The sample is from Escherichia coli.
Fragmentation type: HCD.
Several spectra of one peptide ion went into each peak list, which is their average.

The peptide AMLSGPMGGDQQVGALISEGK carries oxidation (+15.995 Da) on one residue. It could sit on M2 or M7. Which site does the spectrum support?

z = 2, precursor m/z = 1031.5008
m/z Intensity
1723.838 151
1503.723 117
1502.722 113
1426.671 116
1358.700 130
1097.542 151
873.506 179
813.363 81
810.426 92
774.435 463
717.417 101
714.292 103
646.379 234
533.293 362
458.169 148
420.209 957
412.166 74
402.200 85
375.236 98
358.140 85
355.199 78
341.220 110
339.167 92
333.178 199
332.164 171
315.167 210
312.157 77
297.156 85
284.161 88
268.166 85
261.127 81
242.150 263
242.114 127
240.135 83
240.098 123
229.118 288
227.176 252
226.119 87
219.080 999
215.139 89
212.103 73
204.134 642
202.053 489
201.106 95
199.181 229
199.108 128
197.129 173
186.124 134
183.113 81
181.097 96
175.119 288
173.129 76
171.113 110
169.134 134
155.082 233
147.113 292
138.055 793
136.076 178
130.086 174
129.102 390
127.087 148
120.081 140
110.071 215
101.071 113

On the basis of b2 at 219.080 and b3 at 332.164, the site that fits is M2, not M7. It is on M2, making the peptide AM(ox)LSGPMGGDQQVGALISEGK.

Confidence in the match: firm
Interpreted peaks: [(147.113, "y1"), (204.134, "y2"), (333.178, "y3"), (420.209, "y4"), (533.293, "y5"), (646.379, "y6"), (717.417, "y7"), (774.435, "y8"), (873.506, "y9"), (1358.700, "y14"), (219.080, "b2"), (332.164, "b3"), (129.102, "y1-H2O"), (130.086, "y1-NH3"), (186.124, "y2-H2O"), (315.167, "y3-H2O"), (402.200, "y4-H2O"), (155.082, "b2-CH4SO"), (268.166, "b3-CH4SO"), (355.199, "b4-CH4SO"), (199.181, "int(LI-CO)"), (227.176, "int(LI)"), (242.114, "int(SGP)"), (242.150, "int(GAL)"), (261.127, "int(M(ox)L)"), (341.220, "int(VGAL)"), (358.140, "int(GGDQ)"), (458.169, "int(PMGGD)"), (101.071, "imm. Q")]